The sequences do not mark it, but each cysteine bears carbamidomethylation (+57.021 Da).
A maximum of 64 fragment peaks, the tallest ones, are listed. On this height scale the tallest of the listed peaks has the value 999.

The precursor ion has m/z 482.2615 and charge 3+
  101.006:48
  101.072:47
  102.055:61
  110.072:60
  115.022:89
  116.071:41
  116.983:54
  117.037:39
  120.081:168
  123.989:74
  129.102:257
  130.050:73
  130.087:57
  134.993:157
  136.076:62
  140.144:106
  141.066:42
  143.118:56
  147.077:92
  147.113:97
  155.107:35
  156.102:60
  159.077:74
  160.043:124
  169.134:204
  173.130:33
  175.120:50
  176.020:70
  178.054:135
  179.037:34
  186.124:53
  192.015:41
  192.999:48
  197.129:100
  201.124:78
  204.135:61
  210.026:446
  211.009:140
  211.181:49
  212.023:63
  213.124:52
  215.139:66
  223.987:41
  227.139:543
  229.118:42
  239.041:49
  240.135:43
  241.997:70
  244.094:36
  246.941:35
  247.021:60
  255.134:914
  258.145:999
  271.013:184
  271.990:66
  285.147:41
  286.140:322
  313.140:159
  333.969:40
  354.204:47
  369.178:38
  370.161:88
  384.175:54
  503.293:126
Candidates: {"ASVTVGGEQISAIGR": "85%"}
Modifications: none
Theoretical neutral mass: 1443.7682 Da
Backbone bonds with an ion: 4 of 14
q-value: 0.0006
Protein match: D-aminoacyl-tRNA deacylase 1 (DTD1, Q8TEA8)
Residues: 11-25
Measured neutral mass: 1443.763 Da
Peak annotations: {"101.072": "Q immonium", "102.055": "E immonium", "141.066": "b2-H2O+", "159.077": "b2+", "175.120": "y1+", "240.135": "b3-H2O+", "258.145": "b3+", "503.293": "y5+"}

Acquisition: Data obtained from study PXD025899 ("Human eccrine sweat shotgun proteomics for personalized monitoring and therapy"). Species: Homo sapiens. The protease here was trypsin. Source instrument: Q Exactive Plus. Note that fragments of known charge are reported as if singly charged.